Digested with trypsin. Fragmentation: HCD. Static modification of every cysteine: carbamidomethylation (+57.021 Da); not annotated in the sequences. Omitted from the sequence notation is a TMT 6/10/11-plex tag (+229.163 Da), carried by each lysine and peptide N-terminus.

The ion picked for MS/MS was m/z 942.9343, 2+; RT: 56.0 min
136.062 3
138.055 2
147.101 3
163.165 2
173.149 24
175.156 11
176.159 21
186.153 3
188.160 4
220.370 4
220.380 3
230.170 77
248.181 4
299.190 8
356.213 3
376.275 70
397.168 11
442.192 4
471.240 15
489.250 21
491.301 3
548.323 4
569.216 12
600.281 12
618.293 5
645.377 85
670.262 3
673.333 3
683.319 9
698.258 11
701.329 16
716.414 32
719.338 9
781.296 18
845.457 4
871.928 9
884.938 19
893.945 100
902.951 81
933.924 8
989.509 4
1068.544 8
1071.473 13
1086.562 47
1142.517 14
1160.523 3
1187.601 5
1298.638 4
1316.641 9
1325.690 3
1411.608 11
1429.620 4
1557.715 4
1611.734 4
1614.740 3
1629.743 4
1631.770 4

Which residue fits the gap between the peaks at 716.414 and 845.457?
Difference 129.043, in line with glutamate (E) (residue mass 129.043).

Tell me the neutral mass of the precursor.
It comes to 1883.854 Da, via (m/z − 1.00728) × 2.

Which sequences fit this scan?
S[+79.9663]GDETPGSEAPGDK - 99%

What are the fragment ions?
cleaved tag at 230.17, b2-H3PO4 at 356.21, y1 at 376.28, b1 at 397.17, internal PGSEA at 442.19, b3-H3PO4 at 471.24, y2 at 491.30, y3 at 548.32, b3 at 569.22, b4-H3PO4 at 600.28, y4 at 645.38, a4 at 670.26, b4 at 698.26, b5-H3PO4 at 701.33, y5 at 716.41, b5-H2O at 781.30, y6 at 845.46, precursor-H3PO4++ at 893.95, precursor-H2O++ at 933.92, y8 at 989.51, y9-H2O at 1068.54, b9-H3PO4 at 1071.47, y9 at 1086.56, b10-H3PO4 at 1142.52, y10 at 1187.60, y11-H2O at 1298.64, y11 at 1316.64, b13-H3PO4 at 1411.61

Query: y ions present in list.
y1, y2, y3, y4, y5, y6, y8, y9, y10 and y11.

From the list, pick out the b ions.
b1, b3 and b4.